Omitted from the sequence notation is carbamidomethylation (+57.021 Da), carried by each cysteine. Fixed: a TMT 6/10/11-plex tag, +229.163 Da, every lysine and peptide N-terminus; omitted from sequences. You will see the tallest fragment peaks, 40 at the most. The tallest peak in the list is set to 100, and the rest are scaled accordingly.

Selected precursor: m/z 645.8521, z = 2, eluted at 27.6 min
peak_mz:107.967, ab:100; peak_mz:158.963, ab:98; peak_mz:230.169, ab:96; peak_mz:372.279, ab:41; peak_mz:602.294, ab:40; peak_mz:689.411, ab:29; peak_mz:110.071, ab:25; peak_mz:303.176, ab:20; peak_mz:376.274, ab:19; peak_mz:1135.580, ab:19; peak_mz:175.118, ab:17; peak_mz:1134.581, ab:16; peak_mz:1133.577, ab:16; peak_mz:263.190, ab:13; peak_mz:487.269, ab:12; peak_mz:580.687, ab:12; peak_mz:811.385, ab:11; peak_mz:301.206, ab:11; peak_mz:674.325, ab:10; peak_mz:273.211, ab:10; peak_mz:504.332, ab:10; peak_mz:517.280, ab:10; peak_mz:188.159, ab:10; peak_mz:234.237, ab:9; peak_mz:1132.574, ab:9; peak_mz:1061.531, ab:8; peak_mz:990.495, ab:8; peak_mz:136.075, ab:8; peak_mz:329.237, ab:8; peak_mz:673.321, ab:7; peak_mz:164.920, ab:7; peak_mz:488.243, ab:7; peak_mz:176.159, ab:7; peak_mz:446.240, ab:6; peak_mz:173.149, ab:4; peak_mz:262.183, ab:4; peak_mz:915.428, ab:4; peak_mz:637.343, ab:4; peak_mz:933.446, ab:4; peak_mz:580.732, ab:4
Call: AGEDGQQK, probability 0.99
Modified residues: only the fixed ones; Chemical formula: C48[13C]8H93N13[15N]2O19; Calculated monoisotopic mass: 1289.6981 Da; Precursor mass error: -6.6 ppm; Share of listed intensity explained: 32%; Cleavages seen: 5 of 7; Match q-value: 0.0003; Neutral mass: 1289.690 Da; Residues the ladder does not order: G2-E3, G5-Q6
Fragment matches: 230.169 whole tag; 273.211 a1; 301.206 b1; 376.274 y1; 487.269 b3; 504.332 y2; 602.294 b4; 637.343 p-17^2; 689.411 y4; 915.428 b7; 990.495 y7

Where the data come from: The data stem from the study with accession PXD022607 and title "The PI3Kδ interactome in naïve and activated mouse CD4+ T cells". The sample analysed here came from Mus musculus. The sample: material: CD4+ T cell blasts; extract: streptavidin affinity purification; mixed: p110δ-AviTag vs control pull-down, unstimulated vs TCR-stimulated. enzyme=trypsin. Acquisition: HCD on Q Exactive Plus.